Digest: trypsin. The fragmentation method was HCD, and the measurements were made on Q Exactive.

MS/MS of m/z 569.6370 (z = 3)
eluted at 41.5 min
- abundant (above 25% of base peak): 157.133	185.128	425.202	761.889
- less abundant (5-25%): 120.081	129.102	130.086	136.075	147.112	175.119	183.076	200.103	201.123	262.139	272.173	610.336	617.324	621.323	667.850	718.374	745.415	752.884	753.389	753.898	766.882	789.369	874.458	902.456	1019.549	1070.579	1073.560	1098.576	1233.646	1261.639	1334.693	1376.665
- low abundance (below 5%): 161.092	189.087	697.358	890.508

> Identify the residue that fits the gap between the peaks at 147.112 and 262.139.
Spacing 115.027 -> asparagine (N) with deamidation, residue mass 115.027.

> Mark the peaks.
129.102 (y1-H2O), 130.086 (y1-NH3), 136.075 (imm. Y), 147.112 (y1), 157.133 (a2), 161.092 (int. ST-CO), 185.128 (b2), 189.087 (int. ST), 201.123 (int. LS), 262.139 (y2), 425.202 (y3), 610.336 (y10++), 621.323 (y5), 667.850 (y11++), 718.374 (y12++), 752.884 (y13-H2O++), 753.389 (y13-H2O++ iso1), 761.889 (y13++), 890.508 (y7), 1019.549 (y8), 1334.693 (y11)

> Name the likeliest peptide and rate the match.
ALSTDSIERLPVYN[Deamidated]K
Estimated confidence: 0.99

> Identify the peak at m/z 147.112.
m/z 147.112 is due to y1, that is, the last residue (K), charge 1+.

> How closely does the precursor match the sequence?
The theoretical m/z is 569.6368, which gives an error of +0.3 ppm.

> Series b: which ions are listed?
b2.

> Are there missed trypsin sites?
Missed cleavages: 1; C-terminal to R9.